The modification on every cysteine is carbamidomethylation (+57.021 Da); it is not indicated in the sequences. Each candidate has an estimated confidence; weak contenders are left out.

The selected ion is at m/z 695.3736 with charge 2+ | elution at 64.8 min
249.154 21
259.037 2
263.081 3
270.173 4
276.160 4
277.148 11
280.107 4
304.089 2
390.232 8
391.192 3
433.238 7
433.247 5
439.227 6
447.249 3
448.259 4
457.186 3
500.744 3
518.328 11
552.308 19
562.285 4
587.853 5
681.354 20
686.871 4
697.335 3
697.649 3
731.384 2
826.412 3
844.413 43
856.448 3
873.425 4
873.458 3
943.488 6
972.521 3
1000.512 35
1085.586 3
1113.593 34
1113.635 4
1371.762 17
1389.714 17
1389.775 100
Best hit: YILGVYELYTR - 0.99
Mods: none
Chemical formula: C67H100N14O18
Calculated monoisotopic mass: 1388.7340 Da
Matched intensity: 49%
Precursor neutral mass: 1388.733 Da
Stretches of unproven order: Y1-I2, T10-R11
Explained peaks: 844.41 y6; 1000.51 y8; 1113.59 y9; 249.15 a2; 681.35 y5; 552.31 y4; 277.15 b2; 390.23 b3; 943.49 y7; 439.23 y3; 276.16 y2; 686.87 parent-NH3^2+; 826.41 y6-H2O

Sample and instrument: The protein sample was treated with trypsin for digestion.